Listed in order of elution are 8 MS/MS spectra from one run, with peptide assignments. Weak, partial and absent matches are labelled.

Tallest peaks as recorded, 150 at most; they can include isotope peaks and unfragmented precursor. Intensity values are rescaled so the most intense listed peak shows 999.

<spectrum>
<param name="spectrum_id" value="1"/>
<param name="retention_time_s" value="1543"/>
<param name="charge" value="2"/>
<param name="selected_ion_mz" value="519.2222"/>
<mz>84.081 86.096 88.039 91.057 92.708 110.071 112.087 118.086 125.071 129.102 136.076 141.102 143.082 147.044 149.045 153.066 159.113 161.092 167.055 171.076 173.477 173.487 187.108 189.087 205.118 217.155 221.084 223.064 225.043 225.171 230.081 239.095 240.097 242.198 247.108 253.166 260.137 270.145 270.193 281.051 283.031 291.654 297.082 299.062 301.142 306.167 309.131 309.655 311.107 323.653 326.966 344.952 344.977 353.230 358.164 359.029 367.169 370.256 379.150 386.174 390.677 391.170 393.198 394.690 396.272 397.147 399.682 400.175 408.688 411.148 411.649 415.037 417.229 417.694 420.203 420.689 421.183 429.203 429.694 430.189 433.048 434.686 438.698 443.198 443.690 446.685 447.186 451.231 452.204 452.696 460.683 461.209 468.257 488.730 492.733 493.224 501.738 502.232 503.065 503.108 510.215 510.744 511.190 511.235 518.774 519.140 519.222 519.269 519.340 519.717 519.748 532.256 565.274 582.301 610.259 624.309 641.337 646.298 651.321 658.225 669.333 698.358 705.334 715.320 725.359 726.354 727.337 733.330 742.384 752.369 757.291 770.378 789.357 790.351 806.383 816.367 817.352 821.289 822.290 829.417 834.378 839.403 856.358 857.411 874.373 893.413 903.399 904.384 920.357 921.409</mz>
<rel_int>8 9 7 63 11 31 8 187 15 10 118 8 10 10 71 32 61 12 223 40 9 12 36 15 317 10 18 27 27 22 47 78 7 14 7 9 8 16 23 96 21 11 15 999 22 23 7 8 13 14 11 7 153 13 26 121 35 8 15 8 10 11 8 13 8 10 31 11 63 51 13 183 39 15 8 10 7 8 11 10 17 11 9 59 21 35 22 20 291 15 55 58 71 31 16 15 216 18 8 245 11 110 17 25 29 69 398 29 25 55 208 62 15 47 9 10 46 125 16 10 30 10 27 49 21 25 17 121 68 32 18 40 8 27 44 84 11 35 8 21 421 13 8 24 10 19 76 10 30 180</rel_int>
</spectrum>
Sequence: unassigned
Part of the spectrum fits: RLM[Oxidation]DNSTSV, charge 2, m/z 519.75; its peaks: y1 (118.086), y2 (205.118), b2 (270.193), y3 (306.167), y4 (393.198), b3 (417.229), b4 (532.256), b5 (646.298), b6 (733.330), b7 (834.378), b8 (921.409)

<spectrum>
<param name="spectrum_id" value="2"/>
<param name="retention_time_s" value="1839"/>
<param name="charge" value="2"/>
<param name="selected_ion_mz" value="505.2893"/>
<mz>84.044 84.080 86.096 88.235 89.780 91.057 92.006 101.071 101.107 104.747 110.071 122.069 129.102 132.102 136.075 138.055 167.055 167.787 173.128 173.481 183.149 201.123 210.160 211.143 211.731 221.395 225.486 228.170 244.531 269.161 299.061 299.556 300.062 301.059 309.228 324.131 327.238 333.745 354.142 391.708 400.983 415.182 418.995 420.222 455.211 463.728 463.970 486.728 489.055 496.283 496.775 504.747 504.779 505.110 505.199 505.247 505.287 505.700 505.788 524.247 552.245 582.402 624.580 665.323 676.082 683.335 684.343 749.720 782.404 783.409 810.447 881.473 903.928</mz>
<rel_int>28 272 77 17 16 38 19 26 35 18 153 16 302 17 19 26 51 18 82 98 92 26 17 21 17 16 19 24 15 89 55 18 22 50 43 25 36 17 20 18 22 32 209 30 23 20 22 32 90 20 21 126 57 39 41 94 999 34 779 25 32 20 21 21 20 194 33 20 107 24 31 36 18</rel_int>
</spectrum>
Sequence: KVVPTTDHI (confidence 0.95)
Marked peaks: immonium K-NH3 (84.080), immonium L/I (86.096), a1 (101.107), immonium H (110.071), y1 (132.102), b2-H2O (210.160), b2-NH3 (211.143), b2 (228.170), y2 (269.161), b3-H2O (309.228), b3 (327.238), internal-TDH (354.142), y7++ (391.708), internal-PTTD (415.182), p-H2O++ (496.283), p-NH3++ (496.775), p++ (505.287), p++ iso1 (505.788), internal-PTTDH (552.245), y6-H2O (665.323), y6 (683.335), y6 iso1 (684.343), y7 (782.404), y7 iso1 (783.409), y8 (881.473)

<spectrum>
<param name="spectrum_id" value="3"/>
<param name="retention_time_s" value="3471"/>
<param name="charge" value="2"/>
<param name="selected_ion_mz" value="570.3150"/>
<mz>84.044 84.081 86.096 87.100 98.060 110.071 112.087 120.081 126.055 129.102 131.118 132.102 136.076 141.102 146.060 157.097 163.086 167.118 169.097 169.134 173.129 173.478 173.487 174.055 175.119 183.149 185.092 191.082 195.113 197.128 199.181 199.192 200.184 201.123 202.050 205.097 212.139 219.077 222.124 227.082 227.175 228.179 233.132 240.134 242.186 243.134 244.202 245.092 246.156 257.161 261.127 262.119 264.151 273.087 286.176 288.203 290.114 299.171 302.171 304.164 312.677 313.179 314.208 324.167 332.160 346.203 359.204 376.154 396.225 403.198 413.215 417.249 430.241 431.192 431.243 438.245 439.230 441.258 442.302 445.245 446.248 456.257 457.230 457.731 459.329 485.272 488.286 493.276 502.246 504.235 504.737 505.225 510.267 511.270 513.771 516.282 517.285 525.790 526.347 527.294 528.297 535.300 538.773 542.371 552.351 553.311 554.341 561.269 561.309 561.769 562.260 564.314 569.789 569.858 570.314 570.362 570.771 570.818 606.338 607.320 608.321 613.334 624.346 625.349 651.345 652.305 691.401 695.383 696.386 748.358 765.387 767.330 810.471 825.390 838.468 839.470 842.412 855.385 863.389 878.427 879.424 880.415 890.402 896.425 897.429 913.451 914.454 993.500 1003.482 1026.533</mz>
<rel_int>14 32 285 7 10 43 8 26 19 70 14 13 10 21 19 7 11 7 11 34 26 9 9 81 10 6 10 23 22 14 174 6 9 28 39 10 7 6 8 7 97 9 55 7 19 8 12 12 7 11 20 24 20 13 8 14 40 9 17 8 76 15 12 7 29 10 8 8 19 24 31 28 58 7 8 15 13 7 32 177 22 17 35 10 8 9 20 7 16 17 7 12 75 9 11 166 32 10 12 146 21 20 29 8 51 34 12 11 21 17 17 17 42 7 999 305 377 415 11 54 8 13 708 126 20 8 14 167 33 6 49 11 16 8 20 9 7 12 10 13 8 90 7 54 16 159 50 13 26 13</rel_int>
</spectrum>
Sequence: not identified
Part of the spectrum fits: M[Oxidation]LDNSFERL, charge 2, m/z 570.77; its peaks: y1 (132.102), b2 (261.127), y2 (288.203), b3 (376.154), y3 (417.249), y4 (564.314), y5 (651.345), y6 (765.387), y7 (880.415), y8 (993.500)

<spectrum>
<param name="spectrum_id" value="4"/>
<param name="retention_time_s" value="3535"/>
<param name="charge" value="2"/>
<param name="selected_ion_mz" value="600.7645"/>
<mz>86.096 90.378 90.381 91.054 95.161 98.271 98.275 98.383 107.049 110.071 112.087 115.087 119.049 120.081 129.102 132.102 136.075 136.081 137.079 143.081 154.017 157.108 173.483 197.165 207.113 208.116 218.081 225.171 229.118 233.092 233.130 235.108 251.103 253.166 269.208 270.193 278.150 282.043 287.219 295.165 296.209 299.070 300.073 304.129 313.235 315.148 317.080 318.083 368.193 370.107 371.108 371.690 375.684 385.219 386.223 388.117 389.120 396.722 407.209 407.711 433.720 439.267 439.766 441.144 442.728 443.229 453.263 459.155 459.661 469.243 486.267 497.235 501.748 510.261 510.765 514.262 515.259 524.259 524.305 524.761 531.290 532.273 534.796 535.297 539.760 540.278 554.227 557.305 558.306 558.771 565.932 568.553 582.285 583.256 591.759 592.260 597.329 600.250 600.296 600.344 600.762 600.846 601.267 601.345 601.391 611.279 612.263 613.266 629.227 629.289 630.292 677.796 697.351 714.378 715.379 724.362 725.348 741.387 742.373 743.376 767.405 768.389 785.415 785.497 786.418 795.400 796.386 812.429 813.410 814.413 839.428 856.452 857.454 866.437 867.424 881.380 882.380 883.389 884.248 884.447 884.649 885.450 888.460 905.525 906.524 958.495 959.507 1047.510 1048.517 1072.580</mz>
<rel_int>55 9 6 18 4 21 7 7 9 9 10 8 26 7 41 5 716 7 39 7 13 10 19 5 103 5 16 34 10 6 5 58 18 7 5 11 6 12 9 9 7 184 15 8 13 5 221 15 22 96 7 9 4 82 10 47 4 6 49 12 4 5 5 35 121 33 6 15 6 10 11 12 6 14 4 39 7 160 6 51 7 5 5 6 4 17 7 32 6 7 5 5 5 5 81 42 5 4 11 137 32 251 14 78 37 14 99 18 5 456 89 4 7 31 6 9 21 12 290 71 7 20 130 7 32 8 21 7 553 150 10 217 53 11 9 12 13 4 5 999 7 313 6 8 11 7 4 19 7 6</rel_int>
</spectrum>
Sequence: not identified

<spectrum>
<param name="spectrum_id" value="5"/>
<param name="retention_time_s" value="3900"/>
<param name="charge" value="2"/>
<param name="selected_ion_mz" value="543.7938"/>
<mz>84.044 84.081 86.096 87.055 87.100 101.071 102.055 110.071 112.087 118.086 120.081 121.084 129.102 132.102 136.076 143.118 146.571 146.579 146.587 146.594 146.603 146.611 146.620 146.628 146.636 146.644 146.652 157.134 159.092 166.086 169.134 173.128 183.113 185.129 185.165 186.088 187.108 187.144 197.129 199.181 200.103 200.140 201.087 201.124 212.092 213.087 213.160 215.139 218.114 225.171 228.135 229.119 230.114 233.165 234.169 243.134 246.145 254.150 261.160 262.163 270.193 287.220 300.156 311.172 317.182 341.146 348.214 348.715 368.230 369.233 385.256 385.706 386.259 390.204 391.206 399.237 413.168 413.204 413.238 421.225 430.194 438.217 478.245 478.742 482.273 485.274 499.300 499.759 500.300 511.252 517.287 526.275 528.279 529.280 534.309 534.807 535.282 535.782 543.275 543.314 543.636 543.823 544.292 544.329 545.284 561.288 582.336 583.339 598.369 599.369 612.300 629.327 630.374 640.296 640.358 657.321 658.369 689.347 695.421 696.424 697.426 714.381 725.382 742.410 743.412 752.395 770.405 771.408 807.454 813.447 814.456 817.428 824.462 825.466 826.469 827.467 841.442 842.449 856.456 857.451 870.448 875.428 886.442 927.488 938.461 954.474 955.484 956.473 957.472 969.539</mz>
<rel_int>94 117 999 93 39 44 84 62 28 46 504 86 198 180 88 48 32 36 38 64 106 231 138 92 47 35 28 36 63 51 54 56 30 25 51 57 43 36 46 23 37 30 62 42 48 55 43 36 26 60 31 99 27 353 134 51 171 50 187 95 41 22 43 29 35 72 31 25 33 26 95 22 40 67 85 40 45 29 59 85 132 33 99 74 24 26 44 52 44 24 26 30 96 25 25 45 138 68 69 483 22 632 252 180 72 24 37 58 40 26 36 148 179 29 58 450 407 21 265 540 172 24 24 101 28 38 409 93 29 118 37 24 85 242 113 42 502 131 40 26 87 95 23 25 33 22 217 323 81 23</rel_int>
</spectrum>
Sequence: RLEEELANL (confidence 0.98)
Marked peaks: immonium E-H2O (84.044), immonium L/I (86.096), immonium N (87.055), immonium L/I iso1 (87.100), immonium E (102.055), immonium R-NH3 (112.087), y1 (132.102), y2-H2O (228.135), y2-NH3 (229.119), y2 (246.145), b2 (270.193), y3-NH3 (300.156), y3 (317.182), b6++ (385.706), b3 (399.237), y4-NH3 (413.238), b7++ (421.225), b8++ (478.245), b8++ iso1 (478.742), b4-NH3 (511.252), b4 (528.279), b4 iso1 (529.280), p-NH3++ (535.282), p-NH3++ iso1 (535.782), a5 (629.327), b5-NH3 (640.296), b5 (657.321), a6 (742.410), a6 iso1 (743.412), b6-H2O (752.395), b6 (770.405), b6 iso1 (771.408), a7 (813.447), a7 iso1 (814.456), b7 (841.442), b7 iso1 (842.449), a8 (927.488), b8-NH3 (938.461), b8 (955.484)
Probable co-eluting peptide: FLEPVNPRL, charge 2, m/z 542.81; its peaks: b2 (261.160), y3 (385.256), b3 (390.204), y4 (499.300), y5 (598.369), y6 (695.421), y7 (824.462)

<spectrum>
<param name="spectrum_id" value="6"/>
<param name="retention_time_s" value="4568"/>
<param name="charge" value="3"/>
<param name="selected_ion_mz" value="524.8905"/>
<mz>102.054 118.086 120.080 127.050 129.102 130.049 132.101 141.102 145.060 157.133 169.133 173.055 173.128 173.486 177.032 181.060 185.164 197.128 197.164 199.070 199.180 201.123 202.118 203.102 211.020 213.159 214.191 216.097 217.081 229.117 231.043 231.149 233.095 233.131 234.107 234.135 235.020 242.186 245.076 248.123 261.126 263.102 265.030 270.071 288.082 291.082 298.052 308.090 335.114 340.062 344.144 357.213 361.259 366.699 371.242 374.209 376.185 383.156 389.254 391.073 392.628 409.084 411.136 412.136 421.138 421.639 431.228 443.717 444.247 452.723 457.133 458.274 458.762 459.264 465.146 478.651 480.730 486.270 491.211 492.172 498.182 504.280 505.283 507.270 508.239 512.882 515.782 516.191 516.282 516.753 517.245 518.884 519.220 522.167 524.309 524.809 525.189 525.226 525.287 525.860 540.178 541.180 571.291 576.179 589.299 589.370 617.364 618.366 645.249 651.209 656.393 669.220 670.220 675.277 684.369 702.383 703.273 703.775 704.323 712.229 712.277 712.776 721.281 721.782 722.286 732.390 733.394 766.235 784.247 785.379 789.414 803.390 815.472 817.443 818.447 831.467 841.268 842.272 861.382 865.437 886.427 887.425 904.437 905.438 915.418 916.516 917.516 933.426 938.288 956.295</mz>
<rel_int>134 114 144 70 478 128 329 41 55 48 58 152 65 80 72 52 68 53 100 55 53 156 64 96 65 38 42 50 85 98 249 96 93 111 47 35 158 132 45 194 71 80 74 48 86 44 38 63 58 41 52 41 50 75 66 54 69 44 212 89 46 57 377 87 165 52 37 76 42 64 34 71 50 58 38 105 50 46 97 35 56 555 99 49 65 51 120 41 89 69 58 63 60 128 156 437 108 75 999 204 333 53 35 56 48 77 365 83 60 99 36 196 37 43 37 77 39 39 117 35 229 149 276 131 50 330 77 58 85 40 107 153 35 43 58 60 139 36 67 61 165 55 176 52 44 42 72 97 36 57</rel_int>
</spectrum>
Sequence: no peptide assigned

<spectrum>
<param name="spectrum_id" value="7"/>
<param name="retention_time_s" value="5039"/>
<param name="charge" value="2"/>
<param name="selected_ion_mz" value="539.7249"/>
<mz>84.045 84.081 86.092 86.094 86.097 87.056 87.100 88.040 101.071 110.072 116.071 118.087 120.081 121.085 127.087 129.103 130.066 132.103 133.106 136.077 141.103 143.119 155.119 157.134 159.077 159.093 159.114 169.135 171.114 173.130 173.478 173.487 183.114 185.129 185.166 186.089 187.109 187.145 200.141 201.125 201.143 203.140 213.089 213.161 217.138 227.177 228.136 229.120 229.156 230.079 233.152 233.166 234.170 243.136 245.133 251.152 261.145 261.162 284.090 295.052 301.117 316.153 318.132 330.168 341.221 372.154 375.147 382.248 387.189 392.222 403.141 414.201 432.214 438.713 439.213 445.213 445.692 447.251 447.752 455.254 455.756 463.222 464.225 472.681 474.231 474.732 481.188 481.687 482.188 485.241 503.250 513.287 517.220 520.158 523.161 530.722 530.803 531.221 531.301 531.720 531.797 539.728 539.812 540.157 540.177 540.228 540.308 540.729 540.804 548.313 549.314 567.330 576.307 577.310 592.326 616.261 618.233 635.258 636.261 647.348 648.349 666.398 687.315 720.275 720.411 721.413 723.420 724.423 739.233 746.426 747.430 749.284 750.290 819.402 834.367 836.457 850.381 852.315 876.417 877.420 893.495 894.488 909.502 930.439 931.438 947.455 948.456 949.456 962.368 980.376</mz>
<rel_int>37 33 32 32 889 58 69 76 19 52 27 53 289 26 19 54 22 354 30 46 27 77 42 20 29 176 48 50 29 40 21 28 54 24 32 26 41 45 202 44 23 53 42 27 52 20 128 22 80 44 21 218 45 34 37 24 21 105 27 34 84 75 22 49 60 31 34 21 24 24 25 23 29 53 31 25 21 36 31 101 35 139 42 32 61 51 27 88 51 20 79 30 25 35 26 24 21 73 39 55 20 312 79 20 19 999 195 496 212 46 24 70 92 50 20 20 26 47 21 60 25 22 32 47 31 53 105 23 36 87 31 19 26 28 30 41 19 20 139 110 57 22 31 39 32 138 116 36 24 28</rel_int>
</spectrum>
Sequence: no confident match

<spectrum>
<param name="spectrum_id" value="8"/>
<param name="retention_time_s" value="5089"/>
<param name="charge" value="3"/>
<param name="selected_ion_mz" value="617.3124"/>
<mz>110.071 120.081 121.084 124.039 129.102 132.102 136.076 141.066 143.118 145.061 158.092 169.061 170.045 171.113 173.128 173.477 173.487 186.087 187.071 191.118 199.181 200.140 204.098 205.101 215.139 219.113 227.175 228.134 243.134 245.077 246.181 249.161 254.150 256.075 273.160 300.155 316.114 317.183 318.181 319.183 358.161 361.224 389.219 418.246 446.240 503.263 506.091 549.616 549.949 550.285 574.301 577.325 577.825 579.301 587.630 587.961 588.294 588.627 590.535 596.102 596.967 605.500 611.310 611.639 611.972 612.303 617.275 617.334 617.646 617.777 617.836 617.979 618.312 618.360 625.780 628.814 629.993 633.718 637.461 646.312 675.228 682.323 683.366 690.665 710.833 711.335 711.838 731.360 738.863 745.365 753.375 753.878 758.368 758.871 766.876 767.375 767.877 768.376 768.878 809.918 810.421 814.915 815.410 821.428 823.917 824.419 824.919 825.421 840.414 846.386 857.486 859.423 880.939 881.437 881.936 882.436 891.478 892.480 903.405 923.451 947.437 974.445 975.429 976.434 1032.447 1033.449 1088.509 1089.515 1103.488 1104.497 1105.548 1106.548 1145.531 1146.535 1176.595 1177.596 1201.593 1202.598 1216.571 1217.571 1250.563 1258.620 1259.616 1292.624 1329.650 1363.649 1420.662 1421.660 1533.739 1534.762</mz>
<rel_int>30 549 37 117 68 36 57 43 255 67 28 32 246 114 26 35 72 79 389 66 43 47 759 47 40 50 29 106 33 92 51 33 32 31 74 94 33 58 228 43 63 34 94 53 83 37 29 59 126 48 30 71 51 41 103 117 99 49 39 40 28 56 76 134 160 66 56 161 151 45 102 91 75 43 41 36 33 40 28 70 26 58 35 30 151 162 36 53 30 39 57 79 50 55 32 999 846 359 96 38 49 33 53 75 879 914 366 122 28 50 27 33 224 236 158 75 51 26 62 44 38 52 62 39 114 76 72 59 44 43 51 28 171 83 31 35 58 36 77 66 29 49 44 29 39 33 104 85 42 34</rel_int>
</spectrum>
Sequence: no confident match

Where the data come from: The sample derives from Homo sapiens. Prep note: protease digestion skipped. Fragmentation by HCD; spectra measured on Orbitrap Fusion.